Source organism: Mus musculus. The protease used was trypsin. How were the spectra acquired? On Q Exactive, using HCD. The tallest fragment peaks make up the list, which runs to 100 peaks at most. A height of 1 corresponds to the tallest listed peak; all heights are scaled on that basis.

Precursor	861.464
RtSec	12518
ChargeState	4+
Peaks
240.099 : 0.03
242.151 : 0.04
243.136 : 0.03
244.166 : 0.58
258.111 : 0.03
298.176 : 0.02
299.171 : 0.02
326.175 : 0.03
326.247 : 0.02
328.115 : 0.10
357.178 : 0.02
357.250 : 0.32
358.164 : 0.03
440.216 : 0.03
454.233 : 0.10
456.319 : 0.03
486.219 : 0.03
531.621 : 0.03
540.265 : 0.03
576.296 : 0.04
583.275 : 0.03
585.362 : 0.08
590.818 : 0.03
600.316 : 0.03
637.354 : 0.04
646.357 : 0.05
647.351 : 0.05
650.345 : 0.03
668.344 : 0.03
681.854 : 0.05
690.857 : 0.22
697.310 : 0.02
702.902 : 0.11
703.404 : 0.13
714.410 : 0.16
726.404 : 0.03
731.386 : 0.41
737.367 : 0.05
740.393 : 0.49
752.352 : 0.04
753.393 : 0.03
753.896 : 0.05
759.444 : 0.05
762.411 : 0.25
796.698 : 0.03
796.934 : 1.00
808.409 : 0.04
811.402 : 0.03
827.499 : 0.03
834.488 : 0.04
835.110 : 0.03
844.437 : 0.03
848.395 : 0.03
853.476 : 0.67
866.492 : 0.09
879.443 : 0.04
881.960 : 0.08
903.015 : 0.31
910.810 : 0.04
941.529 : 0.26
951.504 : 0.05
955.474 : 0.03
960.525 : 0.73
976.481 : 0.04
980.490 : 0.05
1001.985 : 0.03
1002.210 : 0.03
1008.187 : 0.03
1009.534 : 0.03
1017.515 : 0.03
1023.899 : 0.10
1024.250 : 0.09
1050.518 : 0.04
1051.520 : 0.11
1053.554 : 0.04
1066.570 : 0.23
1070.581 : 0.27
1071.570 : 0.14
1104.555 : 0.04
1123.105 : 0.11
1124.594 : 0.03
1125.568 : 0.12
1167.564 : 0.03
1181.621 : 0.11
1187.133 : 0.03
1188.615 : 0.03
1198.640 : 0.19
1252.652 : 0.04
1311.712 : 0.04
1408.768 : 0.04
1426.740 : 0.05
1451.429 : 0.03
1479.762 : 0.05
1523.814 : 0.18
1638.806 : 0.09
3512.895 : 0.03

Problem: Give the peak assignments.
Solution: y2 +PK 244.166; y3 +L 357.250; y4 +V 456.319; y5 +E 585.362; y6 +E 714.410; y7 +L 827.499; y8 +N 941.529; y9 +E 1070.581; y10 +Q 1198.640; y11 +L 1311.712; y12 +D 1426.740; y13 +P 1523.814; y13++ 762.411; y14 +D 1638.806; b13++ 647.351; b14++ +S 690.857; b15 +V 1479.762; b15++ 740.393; b16++ +L 796.934; b16+++ 531.621; b17++ +I 853.476; b18++ +V 903.015; b19++ +D 960.525; b21++ +PD 1066.570; b22++ +L 1123.105; b23++ +Q 1187.133; y9-NH3 1053.554; y10-NH3 1181.621; y10-H2O++ 590.818; y13-H2O++ 753.393; y13-NH3++ 753.896; y14-NH3++ 811.402; b14-H2O++ 681.854; b15-H2O++ 731.386; b19-H2O++ 951.504; int(QE-H2O) 240.099; int(LQ) 242.151; int(LE) 243.136; int(QE) 258.111; int(PDL) 326.175; int(VLI) 326.247; int(DPD) 328.115; int(DLQ) 357.178; int(EEV) 358.164; int(PDLQ) 454.233; int(DLQE) 486.219; int(PDLQE) 583.275

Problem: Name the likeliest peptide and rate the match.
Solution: GMPLLHSVRSSGASVLIVDPDLQENLEEVLPK, almost certain